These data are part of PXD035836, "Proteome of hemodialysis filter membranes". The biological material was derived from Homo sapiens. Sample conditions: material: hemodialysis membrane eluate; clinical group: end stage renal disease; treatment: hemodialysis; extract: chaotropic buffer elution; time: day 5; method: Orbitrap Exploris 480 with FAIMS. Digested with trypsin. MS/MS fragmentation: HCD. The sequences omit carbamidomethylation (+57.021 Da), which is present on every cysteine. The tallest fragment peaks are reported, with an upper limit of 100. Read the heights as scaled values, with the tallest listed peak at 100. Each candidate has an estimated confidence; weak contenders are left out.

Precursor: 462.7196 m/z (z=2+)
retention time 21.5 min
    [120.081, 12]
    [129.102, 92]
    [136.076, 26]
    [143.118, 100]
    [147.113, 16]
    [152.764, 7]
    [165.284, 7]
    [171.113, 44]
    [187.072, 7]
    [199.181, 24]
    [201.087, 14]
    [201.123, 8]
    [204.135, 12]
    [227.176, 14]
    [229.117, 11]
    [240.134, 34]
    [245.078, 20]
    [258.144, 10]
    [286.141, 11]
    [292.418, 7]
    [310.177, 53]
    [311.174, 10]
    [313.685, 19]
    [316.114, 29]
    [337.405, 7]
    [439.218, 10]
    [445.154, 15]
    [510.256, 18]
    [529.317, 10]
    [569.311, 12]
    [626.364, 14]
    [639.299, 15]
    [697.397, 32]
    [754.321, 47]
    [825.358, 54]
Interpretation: VADEAEKY (high)
Modifications: none
Calculated mass: 923.4236 Da
Mass error: +1.1 ppm
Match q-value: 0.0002
Measured neutral mass: 923.425 Da
Peptide ends: one end was not made by the enzyme
Stretches of unproven order: K7-Y8
Labelled peaks:
310.18 → y2
439.22 → y3
510.26 → y4
639.30 → y5
754.32 → y6
825.36 → y7
171.11 → b2
286.14 → b3
143.12 → a2
258.14 → a3
187.07 → AD internal
201.09 → EA internal
245.08 → DE internal
316.11 → ADE internal
445.15 → DEAE internal
136.08 → imm(Y)